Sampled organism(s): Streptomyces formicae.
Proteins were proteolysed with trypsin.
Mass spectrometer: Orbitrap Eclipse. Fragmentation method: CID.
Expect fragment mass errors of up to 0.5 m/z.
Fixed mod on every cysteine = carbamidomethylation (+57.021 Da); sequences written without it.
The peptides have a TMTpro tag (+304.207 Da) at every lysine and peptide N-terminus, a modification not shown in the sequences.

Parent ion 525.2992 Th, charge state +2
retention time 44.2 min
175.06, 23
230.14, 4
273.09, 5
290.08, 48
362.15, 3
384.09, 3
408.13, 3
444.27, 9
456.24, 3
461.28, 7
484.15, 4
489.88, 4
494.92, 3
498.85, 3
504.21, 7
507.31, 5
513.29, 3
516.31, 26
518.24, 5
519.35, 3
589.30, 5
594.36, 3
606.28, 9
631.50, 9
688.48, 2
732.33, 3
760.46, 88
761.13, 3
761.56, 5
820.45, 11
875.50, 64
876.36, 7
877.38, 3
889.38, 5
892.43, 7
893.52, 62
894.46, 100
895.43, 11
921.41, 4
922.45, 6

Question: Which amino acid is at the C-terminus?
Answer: Arginine, i.e. R.

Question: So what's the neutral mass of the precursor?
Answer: The expression (m/z − 1.00728) × 2 evaluates to 1048.584 Da.

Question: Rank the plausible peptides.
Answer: GVGLEDR [99%]

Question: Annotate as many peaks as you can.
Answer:
m/z 175.06: y1
m/z 273.09: y2-NH3
m/z 290.08: y2
m/z 362.15: b1
m/z 444.27: b2-NH3
m/z 461.28: b2
m/z 516.31: precursor-H2O(2+)
m/z 518.24: b3
m/z 589.30: y5
m/z 631.50: b4
m/z 688.48: y6
m/z 760.46: b5
m/z 875.50: b6
m/z 876.36: b6+i

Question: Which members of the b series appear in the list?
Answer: b1, b2, b3, b4, b5 and b6.